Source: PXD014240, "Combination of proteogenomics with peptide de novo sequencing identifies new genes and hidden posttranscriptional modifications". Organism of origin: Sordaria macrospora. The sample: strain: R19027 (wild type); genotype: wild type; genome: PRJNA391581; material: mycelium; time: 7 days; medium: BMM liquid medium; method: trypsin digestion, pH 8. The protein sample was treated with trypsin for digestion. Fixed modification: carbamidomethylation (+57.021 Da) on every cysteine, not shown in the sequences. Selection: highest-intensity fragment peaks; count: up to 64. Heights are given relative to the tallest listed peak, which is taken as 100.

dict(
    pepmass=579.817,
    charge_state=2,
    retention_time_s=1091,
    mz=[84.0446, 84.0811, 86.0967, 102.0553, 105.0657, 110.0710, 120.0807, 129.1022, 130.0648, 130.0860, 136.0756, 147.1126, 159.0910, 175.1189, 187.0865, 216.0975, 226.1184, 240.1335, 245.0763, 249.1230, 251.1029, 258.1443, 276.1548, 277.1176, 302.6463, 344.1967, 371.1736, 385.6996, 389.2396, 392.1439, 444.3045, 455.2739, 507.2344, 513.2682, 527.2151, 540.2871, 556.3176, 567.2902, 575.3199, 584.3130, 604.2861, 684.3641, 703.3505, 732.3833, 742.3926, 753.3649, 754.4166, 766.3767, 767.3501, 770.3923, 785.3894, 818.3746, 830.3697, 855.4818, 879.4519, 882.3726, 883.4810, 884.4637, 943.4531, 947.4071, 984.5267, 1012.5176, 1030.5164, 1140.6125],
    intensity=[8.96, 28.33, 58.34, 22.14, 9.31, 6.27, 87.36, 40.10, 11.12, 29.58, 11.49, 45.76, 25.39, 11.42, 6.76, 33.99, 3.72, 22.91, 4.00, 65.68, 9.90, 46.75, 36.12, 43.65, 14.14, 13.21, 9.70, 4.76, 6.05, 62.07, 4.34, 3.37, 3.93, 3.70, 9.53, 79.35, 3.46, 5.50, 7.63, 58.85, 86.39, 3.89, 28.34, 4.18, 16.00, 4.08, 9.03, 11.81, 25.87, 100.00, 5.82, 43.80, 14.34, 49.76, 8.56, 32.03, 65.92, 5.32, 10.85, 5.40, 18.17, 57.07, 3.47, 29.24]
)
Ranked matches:
1) RVQAEWIEK - secure
Calculated mass: 1157.6193 Da
From protein: TAFII28-like protein domain-containing protein (SMACR_09144, A0A8S8ZM97)
Residues: 276-284
Species: Sordaria macrospora
Stretches of unproven order: R1-A4
Assigned peaks:
84.0446 → imm. E-H2O
84.0811 → imm. K-NH3
86.0967 → imm. L/I
102.0553 → imm. E
129.1022 → y1-H2O
130.0860 → y1-NH3
147.1126 → y1
159.0910 → imm. W
258.1443 → y2-H2O
276.1548 → y2
385.6996 → b6^2
389.2396 → y3
455.2739 → b4
556.3176 → a5
567.2902 → b5-NH3
575.3199 → y4
584.3130 → b5
753.3649 → b6-NH3
770.3923 → b6
855.4818 → a7
883.4810 → b7
984.5267 → a8
1012.5176 → b8
Likely also present: FEDYPQM(+15.99)GR (2+, m/z 579.75): y1 175.1189, b2 277.1176, b3 392.1439, y4 507.2344, y5 604.2861, y6 767.3501, y7 882.3726